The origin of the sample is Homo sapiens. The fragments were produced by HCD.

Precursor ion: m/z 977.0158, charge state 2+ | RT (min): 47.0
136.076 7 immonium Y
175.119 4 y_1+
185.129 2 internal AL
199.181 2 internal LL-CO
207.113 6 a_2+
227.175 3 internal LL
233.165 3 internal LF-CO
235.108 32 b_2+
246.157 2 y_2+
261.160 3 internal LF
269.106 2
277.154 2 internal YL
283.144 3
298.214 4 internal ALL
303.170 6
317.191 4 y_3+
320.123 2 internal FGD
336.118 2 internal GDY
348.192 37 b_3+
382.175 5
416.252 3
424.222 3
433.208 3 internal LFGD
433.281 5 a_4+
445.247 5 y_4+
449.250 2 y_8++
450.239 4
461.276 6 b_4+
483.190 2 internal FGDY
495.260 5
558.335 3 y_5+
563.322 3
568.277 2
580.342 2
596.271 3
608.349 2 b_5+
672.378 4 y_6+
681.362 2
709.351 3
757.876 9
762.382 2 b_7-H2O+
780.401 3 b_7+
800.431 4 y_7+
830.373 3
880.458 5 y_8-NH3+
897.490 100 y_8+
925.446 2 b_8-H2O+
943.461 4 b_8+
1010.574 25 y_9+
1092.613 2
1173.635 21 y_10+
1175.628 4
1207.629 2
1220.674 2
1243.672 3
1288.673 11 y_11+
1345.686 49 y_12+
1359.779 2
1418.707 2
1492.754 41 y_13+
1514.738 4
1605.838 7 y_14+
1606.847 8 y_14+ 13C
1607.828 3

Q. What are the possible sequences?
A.
#1 YALLFGDYLPQNIQAAR: secure

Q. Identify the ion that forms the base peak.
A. That peak, m/z 897.490, is y_8+: the last 8 residues (PQNIQAAR), charge 1+.